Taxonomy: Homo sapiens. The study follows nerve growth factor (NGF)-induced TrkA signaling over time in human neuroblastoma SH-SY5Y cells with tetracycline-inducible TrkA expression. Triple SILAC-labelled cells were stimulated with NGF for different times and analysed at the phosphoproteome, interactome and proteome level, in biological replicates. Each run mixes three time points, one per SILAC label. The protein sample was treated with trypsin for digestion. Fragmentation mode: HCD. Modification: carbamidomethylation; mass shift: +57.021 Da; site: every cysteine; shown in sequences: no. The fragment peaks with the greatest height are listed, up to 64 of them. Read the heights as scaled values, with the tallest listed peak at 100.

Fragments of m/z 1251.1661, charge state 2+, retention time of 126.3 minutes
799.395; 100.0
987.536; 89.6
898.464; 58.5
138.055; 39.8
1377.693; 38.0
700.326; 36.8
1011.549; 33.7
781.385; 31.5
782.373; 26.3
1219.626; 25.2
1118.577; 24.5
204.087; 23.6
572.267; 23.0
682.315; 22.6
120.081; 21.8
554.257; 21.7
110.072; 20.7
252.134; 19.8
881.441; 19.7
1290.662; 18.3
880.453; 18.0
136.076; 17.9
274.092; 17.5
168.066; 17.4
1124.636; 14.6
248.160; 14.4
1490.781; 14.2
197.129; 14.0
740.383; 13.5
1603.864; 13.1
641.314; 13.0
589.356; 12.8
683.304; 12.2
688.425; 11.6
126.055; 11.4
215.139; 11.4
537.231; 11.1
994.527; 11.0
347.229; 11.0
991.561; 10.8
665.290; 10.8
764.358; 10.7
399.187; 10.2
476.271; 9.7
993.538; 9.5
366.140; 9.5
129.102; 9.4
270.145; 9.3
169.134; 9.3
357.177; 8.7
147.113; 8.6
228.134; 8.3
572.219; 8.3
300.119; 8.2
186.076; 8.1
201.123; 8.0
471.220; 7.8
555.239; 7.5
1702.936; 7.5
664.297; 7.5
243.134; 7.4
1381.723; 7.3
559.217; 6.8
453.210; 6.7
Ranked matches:
- [Acetyl]-LNSNTQVVLLSATMPSDVLEVTK, 0.99
Modified residues: acetylation on the N-terminus; Theoretical neutral mass: 2500.3095 Da; Precursor error: +3.3 ppm; Protein's organism: Homo sapiens; Stretches of unproven order: L1-N2, P15-D17
Explained peaks:
129.10 → y1-H2O
147.11 → y1
201.12 → internal-LS
215.14 → internal-LE-CO
228.13 → internal-QV
243.13 → internal-LE
248.16 → y2
252.13 → b2-H2O
270.15 → b2
300.12 → internal-PSD
347.23 → y3
357.18 → b3
399.19 → internal-PSDV
453.21 → b4-H2O
471.22 → b4
476.27 → y4
554.26 → b5-H2O
555.24 → b5-NH3
572.27 → b5
589.36 → y5
641.31 → internal-PSDVLE
682.32 → b6-H2O
683.30 → b6-NH3
688.43 → y6
700.33 → b6
781.39 → b7-H2O
782.37 → b7-NH3
799.40 → b7
880.45 → b8-H2O
881.44 → b8-NH3
898.46 → b8
987.54 → y9
993.54 → b9-H2O
994.53 → b9-NH3
1011.55 → b9
1118.58 → y10
1124.64 → b10
1219.63 → y11
1290.66 → y12
1377.69 → y13
1490.78 → y14
1603.86 → y15
1702.94 → y16